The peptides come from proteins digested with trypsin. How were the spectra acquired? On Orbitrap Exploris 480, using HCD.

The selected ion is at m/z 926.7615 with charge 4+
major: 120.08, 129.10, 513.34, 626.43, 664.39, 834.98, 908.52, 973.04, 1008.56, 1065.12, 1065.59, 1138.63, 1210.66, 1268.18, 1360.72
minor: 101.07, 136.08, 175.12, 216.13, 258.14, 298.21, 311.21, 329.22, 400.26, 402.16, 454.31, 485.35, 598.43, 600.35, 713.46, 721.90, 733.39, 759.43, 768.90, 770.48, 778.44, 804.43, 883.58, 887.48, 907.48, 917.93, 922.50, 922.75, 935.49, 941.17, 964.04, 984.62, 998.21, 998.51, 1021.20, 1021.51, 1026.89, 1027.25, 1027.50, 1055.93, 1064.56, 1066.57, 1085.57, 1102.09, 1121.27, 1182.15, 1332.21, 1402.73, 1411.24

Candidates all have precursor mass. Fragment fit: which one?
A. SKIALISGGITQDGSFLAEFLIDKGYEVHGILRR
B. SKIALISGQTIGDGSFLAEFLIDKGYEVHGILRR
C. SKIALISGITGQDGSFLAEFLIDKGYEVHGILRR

Candidate C. The matched b and y ions number 23 for A, 22 for B and 29 for C.

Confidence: firm, 99%
Identified fragments:
m/z 175.12: y1
m/z 664.39: y11^2
m/z 721.90: y12^2
m/z 778.44: y13^2
m/z 834.98: y14^2
m/z 908.52: y15^2
m/z 973.04: y16^2
m/z 1008.56: y17^2
m/z 1138.63: y19^2
m/z 759.43: y19^3
m/z 1182.15: y20^2
m/z 1210.66: y21^2
m/z 1268.18: y22^2
m/z 1332.21: y23^2
m/z 1360.72: y24^2
m/z 907.48: y24^3
m/z 1411.24: y25^2
m/z 941.17: y25^3
m/z 1026.89: y28^3
m/z 1064.56: y29^3
m/z 216.13: b2
m/z 329.22: b3
m/z 400.26: b4
m/z 513.34: b5
m/z 626.43: b6
m/z 713.46: b7
m/z 770.48: b8
m/z 883.58: b9
m/z 984.62: b10
m/z 964.04: y16-H2O^2
m/z 1402.73: y25-NH3^2
m/z 311.21: b3-H2O
m/z 1066.57: b21-NH3^2
m/z 485.35: a5
m/z 598.43: a6
m/z 922.50: prec-NH3^4
m/z 258.14: internal ISG
m/z 298.21: internal IAL
m/z 402.16: internal TGQD
m/z 101.07: Imm-Q
m/z 120.08: Imm-F
m/z 136.08: Imm-Y
m/z 922.75: prec-NH3^4 iso1